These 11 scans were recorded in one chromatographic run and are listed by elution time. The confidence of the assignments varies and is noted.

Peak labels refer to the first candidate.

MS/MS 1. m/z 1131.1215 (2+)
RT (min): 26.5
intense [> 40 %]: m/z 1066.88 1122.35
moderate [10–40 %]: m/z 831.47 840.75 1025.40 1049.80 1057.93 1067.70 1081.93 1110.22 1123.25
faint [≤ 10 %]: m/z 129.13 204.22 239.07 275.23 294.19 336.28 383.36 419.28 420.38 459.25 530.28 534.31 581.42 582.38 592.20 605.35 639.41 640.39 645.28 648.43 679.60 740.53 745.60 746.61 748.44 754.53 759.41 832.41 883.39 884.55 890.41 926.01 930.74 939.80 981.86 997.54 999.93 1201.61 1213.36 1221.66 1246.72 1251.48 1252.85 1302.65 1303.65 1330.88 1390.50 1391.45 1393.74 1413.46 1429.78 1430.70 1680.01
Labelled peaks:
y1-H2O+ 129.13
y5+ or b6-NH3+ 581.42
b7+ 754.53
b15-H2O++ 831.47
b15++ 840.75
b19++ 1057.93
y11+ 1221.66
b12+ 1330.88
b15+ 1680.01
Suggested sequence: IGVITNRERHPGSFDVVHVK selected as M+1
P(correct): 0.99
Monoisotopic mass: 2259.2236 Da
Cleavages seen: 5 of 19
Source protein: Small ribosomal subunit protein eS4, X isoform (RPS4X, P62701)

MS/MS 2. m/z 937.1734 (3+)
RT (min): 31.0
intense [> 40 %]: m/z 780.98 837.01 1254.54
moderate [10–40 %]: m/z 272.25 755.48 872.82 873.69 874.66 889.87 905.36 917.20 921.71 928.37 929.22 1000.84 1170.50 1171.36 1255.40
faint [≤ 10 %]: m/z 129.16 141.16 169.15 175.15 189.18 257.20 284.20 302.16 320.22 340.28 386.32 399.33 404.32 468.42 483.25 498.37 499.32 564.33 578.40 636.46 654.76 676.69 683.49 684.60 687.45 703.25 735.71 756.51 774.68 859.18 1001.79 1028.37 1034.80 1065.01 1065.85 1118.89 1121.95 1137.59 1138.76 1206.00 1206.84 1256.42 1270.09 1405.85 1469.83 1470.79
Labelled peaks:
y1+ 175.15
b2+ 189.18
y2+ 272.25
b3+ 302.16
b4+ 399.33
y4+ 498.37
y4+ isotope 499.32
y6+ 755.48
y6+ isotope 756.51
y15++ 872.82
y16-NH3++ 928.37
y17++ 1000.84
y19++ 1121.95
y20++ 1170.50
y21++ 1206.00
y22++ 1254.54
Suggested sequence: TSIPAPLEKQPNQPLRPADKEPEPR selected as M+1
P(correct): 0.95
Monoisotopic mass: 2807.4930 Da
Cleavages seen: 11 of 24
Source protein: RNA-binding protein 6 (RBM6, P78332)

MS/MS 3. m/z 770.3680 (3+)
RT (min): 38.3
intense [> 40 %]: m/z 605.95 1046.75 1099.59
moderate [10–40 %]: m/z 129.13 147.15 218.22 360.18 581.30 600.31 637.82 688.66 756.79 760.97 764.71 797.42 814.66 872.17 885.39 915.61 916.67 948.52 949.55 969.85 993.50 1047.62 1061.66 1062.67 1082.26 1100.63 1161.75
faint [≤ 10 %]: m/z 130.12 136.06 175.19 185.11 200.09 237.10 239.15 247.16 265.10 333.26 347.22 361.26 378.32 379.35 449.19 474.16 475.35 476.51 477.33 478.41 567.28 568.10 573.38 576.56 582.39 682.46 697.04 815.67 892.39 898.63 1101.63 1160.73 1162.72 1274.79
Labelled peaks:
y1+ 147.15
y2+ 218.22
b2-NH3+ 239.15
y3+ 333.26
y5+ 567.28
y11++ 605.95
y6+ 682.46
b13++ 756.79
prec-H2O+++ 764.71
y7+ 797.42
b14++ 814.66
b15++ 872.17
b7+ 885.39
y16++ 898.63
b16++ 915.61
y9-H2O+ 949.55
b18++ 1046.75
b19++ 1082.26
b9+ 1099.59
b9+ isotope 1100.63
Suggested sequence: VREEEIEVDSRVADN[+0.9840]SFDAK
P(correct): 0.98
Monoisotopic mass: 2308.0819 Da
Precursor error: +0.1 ppm
Cleavages seen: 10 of 19
Source protein: Nucleolar and coiled-body phosphoprotein 1 (NOLC1, Q14978)

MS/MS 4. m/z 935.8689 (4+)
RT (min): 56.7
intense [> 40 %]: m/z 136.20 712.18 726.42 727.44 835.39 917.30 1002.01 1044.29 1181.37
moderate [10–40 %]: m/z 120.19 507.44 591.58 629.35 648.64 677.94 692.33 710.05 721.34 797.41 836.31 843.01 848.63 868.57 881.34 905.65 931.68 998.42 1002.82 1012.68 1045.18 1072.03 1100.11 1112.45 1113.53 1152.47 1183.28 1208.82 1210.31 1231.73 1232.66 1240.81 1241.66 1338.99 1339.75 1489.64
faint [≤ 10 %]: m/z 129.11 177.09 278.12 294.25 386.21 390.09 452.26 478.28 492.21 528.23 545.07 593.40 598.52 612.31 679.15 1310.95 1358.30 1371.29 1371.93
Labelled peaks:
F immonium 120.19
a1+ 129.11
Y immonium 136.20
b4+ 386.21
b8++ 390.09
y3+ 478.28
b11++ 528.23
y4+ 593.40
y12++ 710.05
b7+ 721.34
b9+ 835.39
b9+ isotope 836.31
y14++ 848.63
y15++ 905.65
b10+ 998.42
y18++ 1044.29
b12+ 1112.45
b12+ isotope 1113.53
y20++ 1183.28
y21++ 1240.81
y24++ 1371.29
b15+ 1489.64
Suggested sequence: RGGDGYDGGYGGFDDYGGYNNYGYGNDGFDDRM[+15.9949]R selected as M+2
P(correct): 0.85
Alternatives: RGGDGYDGGYGGFDDYGGYN[+0.9840]NYGYGNDGFDDRM[+15.9949]R selected as M+1 (prob. 0.05)
The 1 Da shift has two readings: isotope or deamidation.
Monoisotopic mass: 3737.4410 Da
Cleavages seen: 16 of 33
Source protein: Heterogeneous nuclear ribonucleoprotein H3 (HNRNPH3, P31942)

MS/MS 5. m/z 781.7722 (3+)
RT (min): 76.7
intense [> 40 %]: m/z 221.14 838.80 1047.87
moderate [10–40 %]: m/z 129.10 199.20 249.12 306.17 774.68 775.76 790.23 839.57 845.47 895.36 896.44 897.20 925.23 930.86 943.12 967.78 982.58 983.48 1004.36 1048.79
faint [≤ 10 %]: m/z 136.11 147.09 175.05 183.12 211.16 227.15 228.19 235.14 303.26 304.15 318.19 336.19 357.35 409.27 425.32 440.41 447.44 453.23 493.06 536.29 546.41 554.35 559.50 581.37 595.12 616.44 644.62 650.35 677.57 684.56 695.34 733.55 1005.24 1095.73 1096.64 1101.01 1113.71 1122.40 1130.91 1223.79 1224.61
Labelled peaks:
y1-H2O+ 129.10
y1+ 147.09
a2+ 221.14
b2+ 249.12
y2+ 303.26
b3-H2O+ 318.19
b3+ 336.19
b5-H2O+ 536.29
y4+ 546.41
b5+ 554.35
y12++ 733.55
prec-H2O+++ 775.76
y13++ 790.23
y14++ 838.80
y7+ 845.47
y15++ 895.36
y16++ 930.86
y8+ 982.58
y8+ isotope 983.48
y17++ 1004.36
y18++ 1047.87
y9+ 1095.73
y9+ isotope 1096.64
y10+ 1223.79
y10+ isotope 1224.61
Suggested sequence: TFSFAIPLIEKLHGELQDRK selected as M+1
P(correct): 0.99
Monoisotopic mass: 2341.2794 Da
Cleavages seen: 14 of 19
Source protein: Nucleolar RNA helicase 2 (DDX21, Q9NR30)

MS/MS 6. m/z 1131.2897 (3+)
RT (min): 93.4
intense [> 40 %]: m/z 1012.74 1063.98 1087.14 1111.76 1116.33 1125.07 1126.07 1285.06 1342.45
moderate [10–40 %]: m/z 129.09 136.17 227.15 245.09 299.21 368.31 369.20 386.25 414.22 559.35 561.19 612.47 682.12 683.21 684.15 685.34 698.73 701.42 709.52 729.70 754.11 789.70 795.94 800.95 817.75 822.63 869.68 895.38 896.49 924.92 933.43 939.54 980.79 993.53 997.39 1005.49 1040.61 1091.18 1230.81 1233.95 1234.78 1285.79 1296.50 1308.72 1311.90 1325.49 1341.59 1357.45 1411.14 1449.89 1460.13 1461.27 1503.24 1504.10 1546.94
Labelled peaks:
Y immonium 136.17
b3+ 299.21
b4-H2O+ 368.31
b4+ 386.25
b7+ 709.52
y6+ 729.70
y22+++ 789.70
b8+ 822.63
y16++ 896.49
y17++ 924.92
y9+ 1012.74
prec-H2O+++ 1125.07
y10+ or b11+ 1126.07
y24++ 1285.06
b13-H2O+ 1308.72
y25++ 1341.59
y13+ 1460.13
y13+ isotope 1461.27
y28++ 1503.24
Suggested sequence: KAVSPLLLTTTNSSEGLSMGNYIGLINRIAQK selected as M+2
P(correct): 0.80
Alternatives: KAVSPLLLTTTN[+0.9840]SSEGLSMGNYIGLINRIAQK selected as M+1 (prob. 0.05)
The 1 Da shift has two readings: isotope or deamidation.
Source protein: Interferon-induced, double-stranded RNA-activated protein kinase (EIF2AK2, P19525)

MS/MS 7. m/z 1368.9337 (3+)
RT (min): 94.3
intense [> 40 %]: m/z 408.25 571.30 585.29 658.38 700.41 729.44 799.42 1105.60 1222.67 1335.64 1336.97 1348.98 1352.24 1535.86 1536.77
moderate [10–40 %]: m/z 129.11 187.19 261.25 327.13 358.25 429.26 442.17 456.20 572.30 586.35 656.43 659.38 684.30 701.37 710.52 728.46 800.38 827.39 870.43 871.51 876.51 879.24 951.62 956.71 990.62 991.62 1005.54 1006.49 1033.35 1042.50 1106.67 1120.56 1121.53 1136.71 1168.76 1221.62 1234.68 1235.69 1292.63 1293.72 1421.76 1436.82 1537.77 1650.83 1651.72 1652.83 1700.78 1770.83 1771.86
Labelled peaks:
y1-H2O+ 129.11
a2+ 187.19
y2+ 261.25
y3+ 408.25
y4+ 571.30
y5+ 658.38
a6+ 700.41
b6+ 728.46
y6+ 729.44
b7+ 827.39
y7+ 876.51
b8+ 990.62
b8+ isotope 991.62
y8+ 1005.54
y8+ isotope 1006.49
b9+ 1105.60
b9+ isotope 1106.67
y9+ 1120.56
y10+ 1221.62
b10+ 1234.68
b10+ isotope 1235.69
y11+ 1292.63
y11+ isotope 1293.72
b11+ 1335.64
y12+ 1421.76
b12+ 1436.82
b13+ 1535.86
y13+ 1536.77
y13+ isotope 1537.77
b14+ 1650.83
b14+ isotope 1651.72
y15+ 1770.83
y15+ isotope 1771.86
Suggested sequence: TIDNQRVYDETTVDPNDEEVAYDEATDEFASYFNK selected as M+1
P(correct): 0.98
Monoisotopic mass: 4102.7716 Da
Cleavages seen: 22 of 34
Source protein: Ribosome production factor 1 (RPF1, Q9H9Y2)

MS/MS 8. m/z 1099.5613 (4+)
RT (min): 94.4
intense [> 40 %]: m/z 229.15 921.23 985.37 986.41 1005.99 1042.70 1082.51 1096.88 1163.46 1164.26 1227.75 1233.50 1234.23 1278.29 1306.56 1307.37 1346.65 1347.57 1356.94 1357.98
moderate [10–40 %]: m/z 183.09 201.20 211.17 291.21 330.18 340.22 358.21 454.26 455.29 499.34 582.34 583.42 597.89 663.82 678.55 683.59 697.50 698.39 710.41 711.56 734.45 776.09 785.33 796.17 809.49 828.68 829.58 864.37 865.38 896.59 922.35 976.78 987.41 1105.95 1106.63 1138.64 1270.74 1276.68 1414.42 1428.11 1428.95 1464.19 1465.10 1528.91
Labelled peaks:
a2+ 201.20
b2-H2O+ 211.17
b2+ 229.15
y3+ 291.21
a3+ 330.18
b3-H2O+ 340.22
b3+ 358.21
y4+ 454.26
b4+ 455.29
y5+ 582.34
y12++ 683.59
b6+ 697.50
y6+ 710.41
y6+ isotope 711.56
b13++ 734.45
y20+++ or b14-H2O++ 776.09
b14++ 785.33
y7+ 809.49
y8+ 896.59
y26+++ 976.78
y19++ 1105.95
y20++ 1163.46
y21++ 1227.75
y33+++ 1233.50
y22++ 1278.29
y23++ 1306.56
y36+++ 1346.65
y24++ 1356.94
y38+++ 1428.11
y26++ 1464.19
y13+ 1528.91
Suggested sequence: IDEPLEGSEDRIITITGTQDQIQNAQYLLQN[+0.9840]SVKQYSGK selected as M+1
P(correct): 0.30
Alternatives: IDEPLEGSEDRIITITGTQDQIQNAQYLLQNSVKQYSGK selected as M+2 (prob. 0.25); IDEPLEGSEDRIITITGTQDQIQN[+0.9840]AQYLLQNSVKQYSGK selected as M+1 (prob. 0.15); IDEPLEGSEDRIITITGTQDQIQNAQ[+0.9840]YLLQNSVKQYSGK selected as M+1 (prob. 0.05)
The 1 Da shift has two readings: isotope or deamidation.

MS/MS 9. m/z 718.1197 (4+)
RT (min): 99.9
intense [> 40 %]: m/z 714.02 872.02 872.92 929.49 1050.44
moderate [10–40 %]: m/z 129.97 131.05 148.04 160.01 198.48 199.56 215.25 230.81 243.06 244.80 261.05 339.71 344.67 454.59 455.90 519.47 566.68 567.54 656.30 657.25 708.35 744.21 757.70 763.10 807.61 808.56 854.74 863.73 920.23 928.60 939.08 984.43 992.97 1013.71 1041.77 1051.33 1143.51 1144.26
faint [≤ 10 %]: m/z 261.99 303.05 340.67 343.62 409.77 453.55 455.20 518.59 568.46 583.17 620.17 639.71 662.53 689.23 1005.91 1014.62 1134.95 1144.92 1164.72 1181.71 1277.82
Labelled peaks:
y8++ 518.59
y11++ 708.35
y13++ 807.61
y14++ 872.02
y15++ 928.60
y16++ 992.97
y17++ 1050.44
y18++ 1143.51
y9+ 1164.72
y10+ 1277.82
Suggested sequence: QLNDLWDQIEQAHLELRTFEELK selected as M+1
P(correct): 0.95
Monoisotopic mass: 2867.4454 Da
Cleavages seen: 10 of 22
Source protein: Cell division cycle 5-like protein (CDC5L, Q99459)

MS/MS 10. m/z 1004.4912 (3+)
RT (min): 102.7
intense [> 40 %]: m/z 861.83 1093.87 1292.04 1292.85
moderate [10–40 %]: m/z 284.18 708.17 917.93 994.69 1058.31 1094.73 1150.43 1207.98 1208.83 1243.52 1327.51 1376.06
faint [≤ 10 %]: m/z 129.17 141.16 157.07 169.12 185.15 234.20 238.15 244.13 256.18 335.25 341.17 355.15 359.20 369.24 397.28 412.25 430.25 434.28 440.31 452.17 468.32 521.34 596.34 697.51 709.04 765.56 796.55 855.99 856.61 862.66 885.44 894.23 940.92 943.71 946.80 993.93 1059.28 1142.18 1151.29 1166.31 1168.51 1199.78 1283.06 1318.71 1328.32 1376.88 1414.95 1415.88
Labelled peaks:
y1-H2O+ 129.17
b2-H2O+ 157.07
b3-H2O+ 244.13
y3+ 335.25
b4-H2O+ 341.17
b4+ 359.20
b5-H2O+ 412.25
b5+ 430.25
y4+ 434.28
y5+ 521.34
y12++ 708.17
y13++ 765.56
y23+++ 861.83
y15++ 894.23
y16++ 943.71
y26+++ 946.80
y17++ 993.93
y18++ or b20++ 1058.31
y19++ 1093.87
y20++ 1150.43
y21++ 1207.98
y22++ 1243.52
y23-H2O++ or y23-NH3++ 1283.06
y23++ 1292.04
y24++ 1327.51
y25++ 1376.06
Suggested sequence: SSSPAPADIAQTVQEDLRTFSW[+31.9898]ASVTSK
P(correct): 0.80

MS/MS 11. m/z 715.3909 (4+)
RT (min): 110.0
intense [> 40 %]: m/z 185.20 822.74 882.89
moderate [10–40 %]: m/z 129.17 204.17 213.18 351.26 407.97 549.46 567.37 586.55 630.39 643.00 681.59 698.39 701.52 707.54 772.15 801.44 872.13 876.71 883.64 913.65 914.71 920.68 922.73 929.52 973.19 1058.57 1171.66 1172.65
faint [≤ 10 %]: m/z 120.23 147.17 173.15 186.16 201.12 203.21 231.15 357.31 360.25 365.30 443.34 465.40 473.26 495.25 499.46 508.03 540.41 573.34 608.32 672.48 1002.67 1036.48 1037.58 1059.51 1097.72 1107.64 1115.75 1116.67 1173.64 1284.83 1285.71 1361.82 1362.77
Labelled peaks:
F immonium 120.23
y1-H2O+ 129.17
y1+ 147.17
a2+ 185.20
y2+ 204.17
b2+ 213.18
y3+ 351.26
b3+ 360.25
b6++ 365.30
y8++ 465.40
b9++ 508.03
y5+ 567.37
y10++ 586.55
y12-H2O++ 698.39
a6+ 701.52
y12++ 707.54
y13++ 772.15
y7+ 801.44
y14++ 822.74
y15++ 872.13
y23+++ 882.89
b8+ 913.65
y16++ 922.73
y8+ 929.52
y17++ 973.19
y9+ 1058.57
y9+ isotope 1059.51
b10-H2O+ 1097.72
b10+ 1115.75
b10+ isotope 1116.67
y10+ 1171.66
y11+ 1284.83
y11+ isotope 1285.71
Suggested sequence: VLFVRNLATTVTEEILEKSFSEFGK selected as M+1
P(correct): 0.99
Monoisotopic mass: 2856.5273 Da
Cleavages seen: 18 of 24
Source protein: Heterogeneous nuclear ribonucleoprotein R (HNRNPR, O43390)

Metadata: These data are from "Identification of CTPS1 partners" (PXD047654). Species sampled: Homo sapiens. The peptides result from digestion with trypsin. Acquired on Orbitrap Fusion with HCD. Fragment tolerance: 0.5 m/z.